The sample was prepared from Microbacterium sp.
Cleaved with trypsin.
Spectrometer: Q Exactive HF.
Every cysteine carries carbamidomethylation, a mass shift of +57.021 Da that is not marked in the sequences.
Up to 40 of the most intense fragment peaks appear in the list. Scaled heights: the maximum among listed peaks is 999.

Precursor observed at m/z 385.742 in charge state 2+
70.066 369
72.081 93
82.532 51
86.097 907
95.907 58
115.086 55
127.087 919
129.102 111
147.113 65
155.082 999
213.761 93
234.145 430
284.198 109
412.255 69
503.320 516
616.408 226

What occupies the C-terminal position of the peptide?
Lysine, K.

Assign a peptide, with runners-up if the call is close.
{"GPIGLVSK": 0.99}

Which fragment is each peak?
155.082 (b2); 127.087 (a2); 86.097 (immonium L/I); 503.320 (y5); 234.145 (y2); 70.066 (immonium P); 616.408 (y6); 129.102 (y1-H2O); 284.198 (IGL internal); 72.081 (immonium V); 147.113 (y1)